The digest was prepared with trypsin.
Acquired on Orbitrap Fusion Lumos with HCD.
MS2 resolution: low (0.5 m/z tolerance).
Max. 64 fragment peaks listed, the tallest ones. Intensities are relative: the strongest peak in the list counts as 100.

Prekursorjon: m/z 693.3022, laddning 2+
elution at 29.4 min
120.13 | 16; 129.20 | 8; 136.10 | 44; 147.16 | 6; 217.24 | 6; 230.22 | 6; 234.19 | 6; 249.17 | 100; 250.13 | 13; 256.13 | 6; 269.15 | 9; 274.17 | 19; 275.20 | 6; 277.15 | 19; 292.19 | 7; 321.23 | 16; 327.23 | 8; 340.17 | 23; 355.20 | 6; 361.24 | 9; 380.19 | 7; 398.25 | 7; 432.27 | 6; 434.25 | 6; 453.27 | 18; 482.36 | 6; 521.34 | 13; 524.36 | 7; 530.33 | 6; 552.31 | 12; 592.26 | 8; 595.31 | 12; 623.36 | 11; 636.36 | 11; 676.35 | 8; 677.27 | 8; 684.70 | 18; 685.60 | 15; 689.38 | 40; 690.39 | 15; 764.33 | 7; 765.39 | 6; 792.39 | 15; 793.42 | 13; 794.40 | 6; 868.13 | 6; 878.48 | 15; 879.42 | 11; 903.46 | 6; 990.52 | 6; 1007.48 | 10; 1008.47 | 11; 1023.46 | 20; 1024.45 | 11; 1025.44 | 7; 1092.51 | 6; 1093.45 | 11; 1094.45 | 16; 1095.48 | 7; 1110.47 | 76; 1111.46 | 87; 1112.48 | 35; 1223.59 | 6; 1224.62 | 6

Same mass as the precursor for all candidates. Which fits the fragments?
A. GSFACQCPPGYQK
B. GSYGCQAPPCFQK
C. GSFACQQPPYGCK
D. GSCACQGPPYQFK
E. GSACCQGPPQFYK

A (GSFACQCPPGYQK). Match counts for b and y ions: 10 for A, 4 for B, 6 for C, 3 for D and 2 for E.

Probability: 99%
Peaks accounted for:
m/z 120.13: imm F
m/z 129.20: y1-H2O+
m/z 136.10: imm Y
m/z 147.16: y1+
m/z 274.17: b3-H2O+
m/z 275.20: y2+
m/z 292.19: b3+
m/z 592.26: y5+
m/z 689.38: y6+
m/z 690.39: y6+ isotope
m/z 792.39: y7+
m/z 903.46: y8-NH3+
m/z 1023.46: y9+
m/z 1024.45: y9+ isotope
m/z 1093.45: b11-H2O+
m/z 1094.45: y10+
m/z 1095.48: y10+ isotope
m/z 1111.46: b11+
m/z 1112.48: b11+ isotope
m/z 1223.59: y11-H2O+
m/z 1224.62: y11-NH3+